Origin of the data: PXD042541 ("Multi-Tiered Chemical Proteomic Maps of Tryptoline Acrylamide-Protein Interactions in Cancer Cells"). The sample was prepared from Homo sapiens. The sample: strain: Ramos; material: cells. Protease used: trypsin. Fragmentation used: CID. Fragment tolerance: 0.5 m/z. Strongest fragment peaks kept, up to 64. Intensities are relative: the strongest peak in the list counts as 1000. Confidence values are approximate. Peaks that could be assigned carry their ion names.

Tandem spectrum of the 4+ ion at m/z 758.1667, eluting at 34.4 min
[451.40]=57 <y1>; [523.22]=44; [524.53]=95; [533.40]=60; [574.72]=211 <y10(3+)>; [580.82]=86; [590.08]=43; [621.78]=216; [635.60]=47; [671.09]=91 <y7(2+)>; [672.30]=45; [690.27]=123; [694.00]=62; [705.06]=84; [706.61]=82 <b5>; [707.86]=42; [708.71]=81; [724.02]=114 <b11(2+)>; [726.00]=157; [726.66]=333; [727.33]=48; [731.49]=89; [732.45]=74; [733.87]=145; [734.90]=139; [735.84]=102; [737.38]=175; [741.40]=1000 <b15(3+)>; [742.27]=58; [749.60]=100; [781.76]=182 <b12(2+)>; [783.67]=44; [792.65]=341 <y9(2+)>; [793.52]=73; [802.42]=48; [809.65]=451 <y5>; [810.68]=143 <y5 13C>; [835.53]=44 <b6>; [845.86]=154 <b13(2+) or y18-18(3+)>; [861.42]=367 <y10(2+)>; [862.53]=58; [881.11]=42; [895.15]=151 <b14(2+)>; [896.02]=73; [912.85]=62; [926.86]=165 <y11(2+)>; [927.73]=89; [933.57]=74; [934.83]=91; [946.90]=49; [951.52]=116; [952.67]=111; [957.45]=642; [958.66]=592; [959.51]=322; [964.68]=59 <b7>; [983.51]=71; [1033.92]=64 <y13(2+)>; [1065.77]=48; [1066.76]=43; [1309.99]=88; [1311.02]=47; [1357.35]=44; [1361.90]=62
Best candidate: (+304.21)-ATTGAEETLMHDQVK(+304.21)PSSSK(+304.21)
Match confidence: secure, 99%
Formula: C111[13C]21H220N28[15N]6O43S | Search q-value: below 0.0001 | Source protein: Dual E2 ubiquitin-conjugating enzyme/E3 ubiquitin-protein ligase BIRC6 (BIRC6, Q9NR09) | Protein positions: 4830-4849 | Species: Homo sapiens | Precursor neutral mass: 3028.638 Da